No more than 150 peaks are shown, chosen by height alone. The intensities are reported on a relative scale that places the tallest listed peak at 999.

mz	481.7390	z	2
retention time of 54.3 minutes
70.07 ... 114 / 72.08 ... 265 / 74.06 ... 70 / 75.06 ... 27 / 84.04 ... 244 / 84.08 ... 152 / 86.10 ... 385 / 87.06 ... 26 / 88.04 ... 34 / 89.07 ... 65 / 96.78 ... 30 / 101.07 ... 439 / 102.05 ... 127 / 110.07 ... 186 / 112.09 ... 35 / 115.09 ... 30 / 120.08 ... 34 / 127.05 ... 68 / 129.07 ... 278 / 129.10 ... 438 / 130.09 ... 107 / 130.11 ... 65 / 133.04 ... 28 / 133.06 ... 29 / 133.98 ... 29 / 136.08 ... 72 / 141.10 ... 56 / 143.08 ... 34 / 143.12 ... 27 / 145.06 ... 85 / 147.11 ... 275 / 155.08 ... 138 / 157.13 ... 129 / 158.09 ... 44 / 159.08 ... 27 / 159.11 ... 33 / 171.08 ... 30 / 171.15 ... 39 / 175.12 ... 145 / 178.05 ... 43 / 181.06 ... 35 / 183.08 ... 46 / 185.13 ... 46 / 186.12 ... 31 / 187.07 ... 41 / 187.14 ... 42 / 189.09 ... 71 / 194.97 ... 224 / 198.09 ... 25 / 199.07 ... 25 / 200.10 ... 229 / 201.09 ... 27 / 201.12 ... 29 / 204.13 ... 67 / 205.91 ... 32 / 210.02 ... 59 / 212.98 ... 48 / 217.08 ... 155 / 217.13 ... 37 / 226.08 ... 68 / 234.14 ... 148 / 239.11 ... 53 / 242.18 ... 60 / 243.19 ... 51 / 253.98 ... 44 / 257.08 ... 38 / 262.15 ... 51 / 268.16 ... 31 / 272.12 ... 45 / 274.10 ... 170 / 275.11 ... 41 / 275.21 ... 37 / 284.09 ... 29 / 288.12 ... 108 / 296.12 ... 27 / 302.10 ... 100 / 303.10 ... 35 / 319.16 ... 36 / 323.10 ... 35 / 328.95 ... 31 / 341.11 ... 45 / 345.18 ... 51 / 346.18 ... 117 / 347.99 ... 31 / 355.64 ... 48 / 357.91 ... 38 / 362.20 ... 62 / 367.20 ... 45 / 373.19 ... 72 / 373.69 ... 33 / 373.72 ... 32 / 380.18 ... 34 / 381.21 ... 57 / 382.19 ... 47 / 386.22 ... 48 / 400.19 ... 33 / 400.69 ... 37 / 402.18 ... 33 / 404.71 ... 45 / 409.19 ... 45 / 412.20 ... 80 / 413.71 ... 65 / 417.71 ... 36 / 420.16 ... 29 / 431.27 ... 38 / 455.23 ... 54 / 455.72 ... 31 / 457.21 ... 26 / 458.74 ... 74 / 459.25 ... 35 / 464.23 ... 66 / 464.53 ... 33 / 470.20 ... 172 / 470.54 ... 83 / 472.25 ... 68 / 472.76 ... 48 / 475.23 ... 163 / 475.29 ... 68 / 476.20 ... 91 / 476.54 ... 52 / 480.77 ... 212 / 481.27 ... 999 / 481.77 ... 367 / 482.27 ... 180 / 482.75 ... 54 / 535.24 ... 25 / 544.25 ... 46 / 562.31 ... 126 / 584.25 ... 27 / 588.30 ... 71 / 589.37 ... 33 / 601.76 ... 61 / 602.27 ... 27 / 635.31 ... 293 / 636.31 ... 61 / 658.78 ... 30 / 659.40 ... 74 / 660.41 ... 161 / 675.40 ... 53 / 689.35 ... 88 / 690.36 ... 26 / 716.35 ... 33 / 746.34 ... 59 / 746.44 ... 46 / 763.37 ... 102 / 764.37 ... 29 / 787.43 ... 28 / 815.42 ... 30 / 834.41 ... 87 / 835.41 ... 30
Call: GAAQC[+57.0215]LQSK
Confidence in the match: 99%
Close rivals: none found
PTMs: carbamidomethylation on C5
Molecular formula: C38H67N13O14S
Calculated monoisotopic mass: 961.4651 Da
Matched intensity: 31%
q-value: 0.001
Order not fixed by the main ion series: G1-A2
Labelled peaks: 84.04 imm(Q-NH3); 84.08 imm(K-NH3); 86.10 imm(L/I); 101.07 a2; 129.07 b2; 129.10 y1-H2O; 130.09 y1-NH3; 130.11 y1-H2O 13C; 133.04 imm(C(cam)); 147.11 y1; 200.10 b3; 234.14 y2; 345.18 y3-NH3; 362.20 y3; 373.19 y6-H2O(2+); 373.69 y6-H2O(2+) 13C; 382.19 y6(2+); 402.18 int(QC[+57.0215]L); 409.19 y7-NH3(2+); 417.71 y7(2+); 475.29 y4; 584.25 b6-NH3; 635.31 y5; 636.31 y5 13C; 746.34 y6-NH3; 763.37 y6; 764.37 y6 13C; 834.41 y7; 835.41 y7 13C

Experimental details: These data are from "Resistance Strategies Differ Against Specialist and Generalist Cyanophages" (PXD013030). Digestion was done with trypsin. Recorded with HCD fragmentation (instrument: Q Exactive).